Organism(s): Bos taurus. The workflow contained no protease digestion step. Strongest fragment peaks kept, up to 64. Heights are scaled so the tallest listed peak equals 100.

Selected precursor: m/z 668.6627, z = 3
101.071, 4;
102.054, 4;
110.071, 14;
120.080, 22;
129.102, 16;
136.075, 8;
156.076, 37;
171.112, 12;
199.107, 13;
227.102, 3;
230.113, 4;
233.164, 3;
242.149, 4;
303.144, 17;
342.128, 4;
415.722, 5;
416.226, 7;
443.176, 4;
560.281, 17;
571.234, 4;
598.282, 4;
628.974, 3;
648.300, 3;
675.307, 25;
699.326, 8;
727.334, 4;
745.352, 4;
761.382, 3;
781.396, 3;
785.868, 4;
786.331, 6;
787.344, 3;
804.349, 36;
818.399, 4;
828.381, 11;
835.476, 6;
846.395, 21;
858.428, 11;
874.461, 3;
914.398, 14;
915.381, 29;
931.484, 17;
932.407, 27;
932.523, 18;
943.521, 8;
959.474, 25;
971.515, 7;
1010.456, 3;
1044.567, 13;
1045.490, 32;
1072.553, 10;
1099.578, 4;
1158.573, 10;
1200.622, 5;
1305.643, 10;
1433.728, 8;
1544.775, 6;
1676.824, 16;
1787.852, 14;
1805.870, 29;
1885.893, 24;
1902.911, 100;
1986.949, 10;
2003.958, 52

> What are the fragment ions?
y1 156.076 | y2 303.144 | y3 416.226 | y5 560.281 | y6 675.307 | y7 804.349 | y8 932.407 | y9 1045.490 | y10 1158.573 | y11 1305.643 | y12 1433.728 | y13(2+) 781.396 | y14 1676.824 | y15 1805.870 | y16 1902.911 | b2 199.107 | b4 443.176 | b5 571.234 | b6 699.326 | b7 846.395 | b8 959.474 | b9 1072.553 | b10 1200.622 | y8-H2O 914.398 | y8-NH3 915.381 | y13-NH3 1544.775 | y15-H2O 1787.852 | y16-NH3 1885.893 | b7-H2O 828.381 | b14-H2O(2+) 785.868 | a2 171.112 | a7 818.399 | a8 931.484 | a9 1044.567 | prec 2003.958 | int(PE) 227.102 | int(LQ) 242.149 | int(PED) 342.128 | int(PEDQK) 598.282 | int(PEDQKF) 745.352 | immonium Q 101.071 | immonium E 102.054 | immonium H 110.071 | immonium F 120.080

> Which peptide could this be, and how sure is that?
TPEDQKFILQEDGSLFH
Confidence: 99%